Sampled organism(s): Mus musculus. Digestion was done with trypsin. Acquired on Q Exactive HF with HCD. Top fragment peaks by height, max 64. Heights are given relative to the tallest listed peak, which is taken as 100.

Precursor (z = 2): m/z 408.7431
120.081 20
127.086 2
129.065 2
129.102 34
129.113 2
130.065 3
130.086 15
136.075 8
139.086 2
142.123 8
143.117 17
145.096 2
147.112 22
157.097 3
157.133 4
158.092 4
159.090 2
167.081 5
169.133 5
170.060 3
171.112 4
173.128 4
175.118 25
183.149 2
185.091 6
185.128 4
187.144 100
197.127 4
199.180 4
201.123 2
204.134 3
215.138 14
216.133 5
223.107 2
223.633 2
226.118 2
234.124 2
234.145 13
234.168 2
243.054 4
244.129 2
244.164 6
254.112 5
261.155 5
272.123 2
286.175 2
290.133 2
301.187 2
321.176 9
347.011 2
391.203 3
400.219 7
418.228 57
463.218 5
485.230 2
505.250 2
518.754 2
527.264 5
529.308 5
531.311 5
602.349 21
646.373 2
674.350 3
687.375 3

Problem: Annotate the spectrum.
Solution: {"y1": 147.112, "y2": 234.145, "y3": 321.176, "y4": 418.228, "y5": 531.311, "y6": 602.349, "b2": 215.138, "b3": 286.175, "y1-H2O": 129.102, "y1-NH3": 130.086, "y2-H2O": 216.133, "y4-H2O": 400.219, "b2-H2O": 197.127, "a2": 187.144, "PS-CO internal": 157.097, "IA-CO internal": 157.133, "PS-H2O internal": 167.081, "PS internal": 185.091, "IA internal": 185.128, "PSS-H2O internal": 254.112, "PSS internal": 272.123}

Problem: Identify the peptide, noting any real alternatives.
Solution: TIALPSSK
Posterior probability: 99%

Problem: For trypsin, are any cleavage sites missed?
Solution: No missed sites.

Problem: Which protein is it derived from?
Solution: WASH complex subunit 2 (Washc2, Q6PGL7), residues 510 to 517.

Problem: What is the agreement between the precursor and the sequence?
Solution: Calculation gives m/z 408.7449, hence an error of -4.4 ppm.

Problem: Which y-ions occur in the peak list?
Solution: y1, y2, y3, y4, y5 and y6.